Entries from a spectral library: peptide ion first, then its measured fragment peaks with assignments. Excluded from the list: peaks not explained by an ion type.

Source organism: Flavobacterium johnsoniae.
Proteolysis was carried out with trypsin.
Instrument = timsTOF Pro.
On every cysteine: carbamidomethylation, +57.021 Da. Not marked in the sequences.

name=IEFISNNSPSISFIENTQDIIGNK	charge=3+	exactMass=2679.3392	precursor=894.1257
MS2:
385.206=30.5 <int. SPSI>
390.204=35.4 <b3>
431.263=32.1 <y4>
459.181=21.6 <int. NTQD>
493.254=14.8 <y9-NH3^2>
704.359=26.6 <b6>
787.429=44.9 <y7>
801.392=28.3 <b7-NH3>
818.403=30.9 <b7>
839.926=17.5 <y15^2>
888.464=100.0 <y8>
905.444=16.5 <b8>
989.005=21.1 <y18^2>
1002.511=29.7 <y9>
1114.548=32.8 <y10-NH3>
1131.560=21.7 <y10>
1202.601=23.6 <b11>
1893.915=39.5 <b17>
2074.003=34.5 <y19-NH3>
2178.073=42.7 <y20>
END
Probability correct: 99%

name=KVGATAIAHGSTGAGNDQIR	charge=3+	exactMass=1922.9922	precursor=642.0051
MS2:
416.262=2.2 <y3>
702.345=1.7 <y6>
712.433=3.1 <b8>
773.388=1.1 <y7>
784.891=1.9 <y16^2>
830.406=2.8 <y8>
906.524=2.0 <b10>
931.460=1.8 <y9>
1018.484=2.0 <y10>
1075.519=2.2 <y11>
1076.583=1.6 <b12-H2O>
1222.660=2.1 <b14>
1467.712=1.3 <y15>
1696.847=10.2 <y18>
1795.919=5.0 <y19>
1924.004=100.0 <p>
END
Probability correct: 99%

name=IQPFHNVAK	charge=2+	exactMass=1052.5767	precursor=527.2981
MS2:
242.148=2.0 <b2>
351.181=5.7 <int. HNV>
358.204=8.7 <y6^2>
382.186=8.6 <int. PFH>
406.727=11.2 <y7^2>
422.218=3.5 <int. HNVA>
431.263=8.7 <y4>
462.242=14.2 <y8-NH3^2>
496.231=16.7 <int. PFHN>
551.289=5.0 <y5-NH3>
568.322=26.1 <y5>
666.338=17.8 <int. PFHNVA>
715.393=11.4 <y6>
795.408=7.8 <y7-NH3>
812.442=100.0 <y7>
923.480=6.0 <y8-NH3>
END
Probability correct: 99%

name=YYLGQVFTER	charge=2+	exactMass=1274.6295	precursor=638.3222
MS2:
299.138=15.1 <a2>
327.138=15.1 <b2>
405.214=5.3 <y3>
552.280=8.4 <y4>
651.336=20.7 <y5>
707.344=4.3 <b6-NH3>
836.429=100.0 <y7>
949.511=93.2 <y8>
1112.590=6.7 <y9>
END
Probability correct: 99%

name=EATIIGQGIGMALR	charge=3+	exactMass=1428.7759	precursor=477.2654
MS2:
302.135=4.5 <b3>
397.209=19.8 <b4-H2O>
508.297=18.7 <y10^2>
528.305=4.0 <b5>
547.304=100.0 <y5>
660.383=25.2 <y6>
695.360=4.4 <b7-H2O>
700.378=5.1 <y7-NH3>
717.411=39.7 <y7>
753.381=4.2 <b8-NH3>
770.412=4.7 <b8>
902.488=6.5 <y9>
1211.714=10.1 <y12-H2O>
END
Probability correct: 99%